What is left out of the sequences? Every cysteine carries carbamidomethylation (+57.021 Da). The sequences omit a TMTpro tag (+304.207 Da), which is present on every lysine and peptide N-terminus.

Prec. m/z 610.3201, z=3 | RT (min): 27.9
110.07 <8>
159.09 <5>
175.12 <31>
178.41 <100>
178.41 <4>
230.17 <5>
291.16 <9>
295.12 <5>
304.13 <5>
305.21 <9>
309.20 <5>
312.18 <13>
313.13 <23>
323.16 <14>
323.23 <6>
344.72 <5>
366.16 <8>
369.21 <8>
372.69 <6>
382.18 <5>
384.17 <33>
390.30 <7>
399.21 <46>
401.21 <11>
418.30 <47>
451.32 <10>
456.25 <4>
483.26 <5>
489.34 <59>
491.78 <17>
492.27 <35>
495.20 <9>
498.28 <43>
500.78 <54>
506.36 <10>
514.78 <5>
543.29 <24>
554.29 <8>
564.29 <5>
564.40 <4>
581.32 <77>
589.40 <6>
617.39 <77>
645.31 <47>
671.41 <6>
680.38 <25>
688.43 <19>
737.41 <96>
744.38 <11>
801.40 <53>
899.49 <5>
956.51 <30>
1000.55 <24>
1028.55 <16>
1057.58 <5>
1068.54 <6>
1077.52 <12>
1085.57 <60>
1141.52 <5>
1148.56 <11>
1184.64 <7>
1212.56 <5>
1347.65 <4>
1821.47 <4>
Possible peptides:
* LAQAN(-nh3)GWGVM(ox)VSHR (confidence 0.70)
Peak identities:
110.07 <8> <Imm-H>
159.09 <5> <Imm-W>
175.12 <31> <y1>
178.41 <100> <unassigned>
178.41 <4> <unassigned>
230.17 <5> <unassigned>
291.16 <9> <y5-CH4SO^2>
295.12 <5> <unassigned>
304.13 <5> <internal GVM(ox)>
305.21 <9> <tag ion>
309.20 <5> <unassigned>
312.18 <13> <y2>
313.13 <23> <unassigned>
323.16 <14> <y5^2>
323.23 <6> <unassigned>
344.72 <5> <unassigned>
366.16 <8> <unassigned>
369.21 <8> <y7-CH4SO^2>
372.69 <6> <y6^2>
382.18 <5> <y3-NH3>
384.17 <33> <unassigned>
390.30 <7> <a1>
399.21 <46> <y3>
401.21 <11> <y7^2>
418.30 <47> <b1>
451.32 <10> <unassigned>
456.25 <4> <unassigned>
483.26 <5> <unassigned>
489.34 <59> <b2>
491.78 <17> <unassigned>
492.27 <35> <unassigned>
495.20 <9> <unassigned>
498.28 <43> <y4>
500.78 <54> <unassigned>
506.36 <10> <unassigned>
514.78 <5> <unassigned>
543.29 <24> <unassigned>
554.29 <8> <unassigned>
564.29 <5> <unassigned>
564.40 <4> <unassigned>
581.32 <77> <y5-CH4SO>
589.40 <6> <a3>
617.39 <77> <b3>
645.31 <47> <y5>
671.41 <6> <b4-NH3>
680.38 <25> <y6-CH4SO>
688.43 <19> <b4>
737.41 <96> <y7-CH4SO>
744.38 <11> <y6>
801.40 <53> <y7>
899.49 <5> <unassigned>
956.51 <30> <unassigned>
1000.55 <24> <a7>
1028.55 <16> <b7>
1057.58 <5> <a8>
1068.54 <6> <b8-NH3>
1077.52 <12> <y10-CH4SO>
1085.57 <60> <b8>
1141.52 <5> <y10>
1148.56 <11> <y11-CH4SO>
1184.64 <7> <b9>
1212.56 <5> <y11>
1347.65 <4> <y13-CH4SO>
1821.47 <4> <unassigned>

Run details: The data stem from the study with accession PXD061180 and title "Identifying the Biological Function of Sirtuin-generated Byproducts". Sample from Homo sapiens. Experimental condition: strain: HCT116; material: cell lysate; extract: soluble fraction after 48-58 °C heat gradient; multiplexed treatments: water control, O-acetyl-ADP-ribose, ADP-ribose, nicotinamide, NAD, AMP (1 mM each). Protease for the digest: trypsin. How were the spectra acquired? On Orbitrap Fusion Lumos, using HCD.